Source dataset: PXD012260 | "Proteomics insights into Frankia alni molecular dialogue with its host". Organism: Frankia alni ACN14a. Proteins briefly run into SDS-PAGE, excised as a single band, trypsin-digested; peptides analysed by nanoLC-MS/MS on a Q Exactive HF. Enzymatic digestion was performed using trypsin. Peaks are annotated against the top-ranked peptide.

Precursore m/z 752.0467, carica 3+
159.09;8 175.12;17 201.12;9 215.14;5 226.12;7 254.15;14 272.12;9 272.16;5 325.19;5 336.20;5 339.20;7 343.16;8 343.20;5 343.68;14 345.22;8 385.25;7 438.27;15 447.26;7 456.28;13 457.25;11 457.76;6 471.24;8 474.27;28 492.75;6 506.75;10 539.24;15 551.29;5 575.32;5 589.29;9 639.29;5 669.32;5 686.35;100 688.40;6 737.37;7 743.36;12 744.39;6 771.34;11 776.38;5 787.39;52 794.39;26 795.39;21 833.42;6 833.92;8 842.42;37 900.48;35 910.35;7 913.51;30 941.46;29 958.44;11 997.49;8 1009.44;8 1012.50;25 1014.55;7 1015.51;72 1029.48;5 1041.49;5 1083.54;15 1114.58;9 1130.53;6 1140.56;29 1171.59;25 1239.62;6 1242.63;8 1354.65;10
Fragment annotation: 175.12: y1; 345.22: y3; 474.27: y4; 589.29: y5; 686.35: y6; 343.68: y6++; 787.39: y7; 900.48: y8; 1015.51: y9; 1114.58: y10; 1171.59: y11; 1242.63: y12; 336.20: b3; 551.29: b6; 737.37: b7; 794.39: b8; 941.46: b9; 471.24: b9++; 1012.50: b10; 506.75: b10++; 1083.54: b11; 1140.56: b12; 1239.62: b13; 1354.65: b14; 833.42: b17++; 669.32: y6-NH3; 997.49: y9-H2O; 776.38: b8-H2O; 215.14: int. LT; 272.12: int. GVD; 343.16: int. AGVD; 159.09: imm W; 833.92: b17++ isotope
Ranked matches:
1. VVHGGTWGFAAGVDLTPDEAVR, very high, 99%
PTMs: none
Molecular formula: C101H152N28O31
Calculated monoisotopic mass: 2253.1178 Da
Error: +0.2 ppm
Bond coverage: 16 of 21
Order not shown by the fragments: V1-H3, G4-T6, A20-V21
Probable co-eluting peptide: SPAHGGSGDSGVLTAYGVFEGMR, 3+, precursor 751.35. Ions: 958.44: y8; 1009.44: b12; 1029.48: y9; 1130.53: y10